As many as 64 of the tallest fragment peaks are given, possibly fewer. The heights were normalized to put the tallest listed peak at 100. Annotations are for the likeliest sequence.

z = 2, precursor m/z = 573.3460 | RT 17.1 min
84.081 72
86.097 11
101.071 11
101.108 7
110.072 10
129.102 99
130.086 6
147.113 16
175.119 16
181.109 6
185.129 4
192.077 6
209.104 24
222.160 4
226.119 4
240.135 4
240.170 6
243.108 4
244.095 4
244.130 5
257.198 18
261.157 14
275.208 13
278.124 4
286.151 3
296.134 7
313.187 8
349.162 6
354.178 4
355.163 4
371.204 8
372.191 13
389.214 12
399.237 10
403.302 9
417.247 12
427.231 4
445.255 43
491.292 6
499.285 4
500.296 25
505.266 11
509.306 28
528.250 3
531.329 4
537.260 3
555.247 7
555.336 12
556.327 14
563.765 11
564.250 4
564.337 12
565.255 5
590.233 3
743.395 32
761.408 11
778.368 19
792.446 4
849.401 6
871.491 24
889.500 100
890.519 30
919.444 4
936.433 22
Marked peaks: imm(K-NH3) = 84.081, a1+ = 101.108, imm(H) = 110.072, y1-H2O+ = 129.102, y1-NH3+ = 130.086, y1+ = 147.113, b2-NH3+ = 240.170, b2+ = 257.198, y8++ = 445.255, b9-H2O++ = 491.292, y5+ = 499.285, b9++ = 500.296, y9++ = 509.306, y7+ = 792.446, y8-H2O+ = 871.491, y8+ = 889.500
Best match: KKPHRPSPAK (0.90)
Modifications: none
Molecular formula: C51H88N18O12
Calculated monoisotopic mass: 1144.6829 Da
Error: -4.8 ppm
Share of listed intensity explained: 51%
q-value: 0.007
Observed mass: 1144.677 Da

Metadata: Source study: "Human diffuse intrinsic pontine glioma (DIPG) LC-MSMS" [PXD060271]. The sample is from Homo sapiens. Protein digestion was performed with trypsin. MS instrument: Q Exactive HF | fragmentation: HCD.